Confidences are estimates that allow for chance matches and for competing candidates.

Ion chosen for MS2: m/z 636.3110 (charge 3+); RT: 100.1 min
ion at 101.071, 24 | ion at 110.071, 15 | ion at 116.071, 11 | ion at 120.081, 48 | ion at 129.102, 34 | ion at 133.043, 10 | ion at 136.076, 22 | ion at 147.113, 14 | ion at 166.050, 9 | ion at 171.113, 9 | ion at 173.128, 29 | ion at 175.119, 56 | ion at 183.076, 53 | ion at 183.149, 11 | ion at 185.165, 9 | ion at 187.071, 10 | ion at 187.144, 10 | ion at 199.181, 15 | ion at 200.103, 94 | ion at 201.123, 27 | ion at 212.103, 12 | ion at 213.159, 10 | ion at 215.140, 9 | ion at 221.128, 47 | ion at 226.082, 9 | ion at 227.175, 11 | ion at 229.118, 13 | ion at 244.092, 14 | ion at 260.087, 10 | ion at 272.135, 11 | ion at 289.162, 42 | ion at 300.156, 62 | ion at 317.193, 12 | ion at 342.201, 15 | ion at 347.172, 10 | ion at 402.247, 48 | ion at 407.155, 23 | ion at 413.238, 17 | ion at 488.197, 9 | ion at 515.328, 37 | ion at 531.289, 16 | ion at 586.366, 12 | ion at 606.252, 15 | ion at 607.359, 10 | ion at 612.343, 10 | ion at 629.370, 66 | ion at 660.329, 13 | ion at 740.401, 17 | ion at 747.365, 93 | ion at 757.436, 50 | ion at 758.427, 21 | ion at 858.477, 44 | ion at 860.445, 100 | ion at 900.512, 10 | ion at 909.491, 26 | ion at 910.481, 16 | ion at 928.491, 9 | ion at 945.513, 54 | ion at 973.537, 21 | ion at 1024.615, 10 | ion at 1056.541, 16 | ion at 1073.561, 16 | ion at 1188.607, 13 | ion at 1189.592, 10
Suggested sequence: AQFGSDLDQSTQNLLNR - 99%
Modified residues: none
Chemical formula: C79H127N25O30
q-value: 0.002
From protein: ATP synthase alpha subunit C-terminal domain-containing protein (DPMN_112919, A0A9D4QQG4)
Position in protein: 15-31
Order taken from the database: A1-Q2, G4-D6
Peak labels:
ion at 101.071, 24 <imm. Q> | ion at 110.071, 15 <unknown> | ion at 116.071, 11 <unknown> | ion at 120.081, 48 <imm. F> | ion at 129.102, 34 <unknown> | ion at 133.043, 10 <unknown> | ion at 136.076, 22 <unknown> | ion at 147.113, 14 <unknown> | ion at 166.050, 9 <unknown> | ion at 171.113, 9 <unknown> | ion at 173.128, 29 <unknown> | ion at 175.119, 56 <y1> | ion at 183.076, 53 <b2-NH3> | ion at 183.149, 11 <unknown> | ion at 185.165, 9 <unknown> | ion at 187.071, 10 <unknown> | ion at 187.144, 10 <unknown> | ion at 199.181, 15 <internal-LL-CO> | ion at 200.103, 94 <b2> | ion at 201.123, 27 <internal-DL-CO> | ion at 212.103, 12 <unknown> | ion at 213.159, 10 <unknown> | ion at 215.140, 9 <unknown> | ion at 221.128, 47 <unknown> | ion at 226.082, 9 <unknown> | ion at 227.175, 11 <internal-LL> | ion at 229.118, 13 <internal-DL> | ion at 244.092, 14 <internal-DQ> | ion at 260.087, 10 <internal-GSD> | ion at 272.135, 11 <y2-NH3> | ion at 289.162, 42 <y2> | ion at 300.156, 62 <unknown> | ion at 317.193, 12 <unknown> | ion at 342.201, 15 <unknown> | ion at 347.172, 10 <b3> | ion at 402.247, 48 <y3> | ion at 407.155, 23 <internal-FGSD> | ion at 413.238, 17 <unknown> | ion at 488.197, 9 <unknown> | ion at 515.328, 37 <y4> | ion at 531.289, 16 <unknown> | ion at 586.366, 12 <unknown> | ion at 606.252, 15 <b6> | ion at 607.359, 10 <unknown> | ion at 612.343, 10 <y5-NH3> | ion at 629.370, 66 <y5> | ion at 660.329, 13 <unknown> | ion at 740.401, 17 <y6-NH3> | ion at 747.365, 93 <unknown> | ion at 757.436, 50 <y6> | ion at 758.427, 21 <unknown> | ion at 858.477, 44 <y7> | ion at 860.445, 100 <unknown> | ion at 900.512, 10 <unknown> | ion at 909.491, 26 <unknown> | ion at 910.481, 16 <unknown> | ion at 928.491, 9 <y8-NH3> | ion at 945.513, 54 <y8> | ion at 973.537, 21 <unknown> | ion at 1024.615, 10 <unknown> | ion at 1056.541, 16 <y9-NH3> | ion at 1073.561, 16 <y9> | ion at 1188.607, 13 <y10> | ion at 1189.592, 10 <unknown>

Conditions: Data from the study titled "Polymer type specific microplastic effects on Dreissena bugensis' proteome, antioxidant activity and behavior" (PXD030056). Source species: Dreissena rostriformis bugensis. The sample: material: digestive gland. For digestion, trypsin was used. Data acquired on Q Exactive HF-X.